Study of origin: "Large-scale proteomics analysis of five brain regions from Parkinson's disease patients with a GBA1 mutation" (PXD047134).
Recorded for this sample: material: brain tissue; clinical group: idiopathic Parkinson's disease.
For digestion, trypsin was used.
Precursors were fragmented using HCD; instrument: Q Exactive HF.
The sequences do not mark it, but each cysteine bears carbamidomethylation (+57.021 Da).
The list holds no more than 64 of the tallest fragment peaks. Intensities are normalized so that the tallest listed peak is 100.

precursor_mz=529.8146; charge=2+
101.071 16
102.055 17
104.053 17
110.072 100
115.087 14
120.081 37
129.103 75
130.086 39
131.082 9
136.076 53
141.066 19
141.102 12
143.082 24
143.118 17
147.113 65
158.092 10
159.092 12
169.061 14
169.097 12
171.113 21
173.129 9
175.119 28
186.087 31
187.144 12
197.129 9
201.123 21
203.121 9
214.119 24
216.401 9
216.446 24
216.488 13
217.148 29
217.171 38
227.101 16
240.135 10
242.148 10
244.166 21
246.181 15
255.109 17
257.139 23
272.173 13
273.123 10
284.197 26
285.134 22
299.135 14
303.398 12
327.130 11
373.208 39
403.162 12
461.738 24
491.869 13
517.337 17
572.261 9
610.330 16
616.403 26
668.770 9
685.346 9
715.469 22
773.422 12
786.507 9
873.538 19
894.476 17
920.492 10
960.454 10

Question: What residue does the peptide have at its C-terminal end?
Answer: K (lysine).

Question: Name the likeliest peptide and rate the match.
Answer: ANSAVVLSAVK [0.99]

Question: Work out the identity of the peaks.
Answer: 129.103 [y1-18]; 130.086 [y1-17]; 147.113 [y1]; 158.092 [a2]; 169.061 [b2-17]; 186.087 [b2]; 246.181 [y2]; 255.109 [b3-18]; 273.123 [b3]; 327.130 [b4-17]; 517.337 [y5]; 616.403 [y6]; 715.469 [y7]; 786.507 [y8]; 873.538 [y9]

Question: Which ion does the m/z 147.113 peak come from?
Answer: m/z: 147.113 | Ion: y1 | Description: the last residue (K), charge 1+